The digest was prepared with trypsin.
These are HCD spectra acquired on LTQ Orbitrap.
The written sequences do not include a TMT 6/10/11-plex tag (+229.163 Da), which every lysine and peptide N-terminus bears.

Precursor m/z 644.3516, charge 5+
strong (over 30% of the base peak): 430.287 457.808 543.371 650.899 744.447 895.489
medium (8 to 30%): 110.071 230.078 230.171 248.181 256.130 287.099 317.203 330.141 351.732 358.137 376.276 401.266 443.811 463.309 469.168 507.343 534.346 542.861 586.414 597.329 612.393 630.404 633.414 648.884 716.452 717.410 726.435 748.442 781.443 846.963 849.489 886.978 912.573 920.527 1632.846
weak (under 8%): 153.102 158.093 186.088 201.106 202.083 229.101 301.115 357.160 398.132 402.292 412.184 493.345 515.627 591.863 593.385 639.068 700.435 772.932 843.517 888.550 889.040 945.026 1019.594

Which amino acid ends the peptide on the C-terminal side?
It is lysine (K).

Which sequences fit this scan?
SLLSNVEGDNAVPMQHNNRPTQPLK
Conf.: 0.99
Alternatives: none

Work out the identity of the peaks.
376.28 y1; 586.41 y3; 912.57 y6; 591.86 y8²⁺; 648.88 y9²⁺; 717.41 y10²⁺; 781.44 y11²⁺; 846.96 y12²⁺; 895.49 y13²⁺; 597.33 y13³⁺; 945.03 y14²⁺; 317.20 b1; 430.29 b2; 543.37 b3; 630.40 b4; 744.45 b5; 843.52 b6; 772.93 y11-NH3²⁺; 886.98 y13-NH3²⁺; 612.39 b4-H2O; 726.44 b5-H2O; 402.29 a2; 716.45 a5; 158.09 int. NA-CO; 186.09 int. NA; 201.11 int. PM-CO; 202.08 int. SN; 229.10 int. PM; 230.08 int. DN; 287.10 int. GDN; 301.12 int. DNA; 357.16 int. PMQ; 358.14 int. GDNA; 110.07 imm H; 230.17 cleaved tag

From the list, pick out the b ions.
b1, b2, b3, b4, b5 and b6.

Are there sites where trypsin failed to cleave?
Missed cleavages: none.

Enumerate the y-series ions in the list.
y1, y3, y6, y8, y9, y10, y11, y12, y13 and y14.

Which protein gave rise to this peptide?
Carbonic anhydrase 1 (CA1, P00915), residues 229 to 253.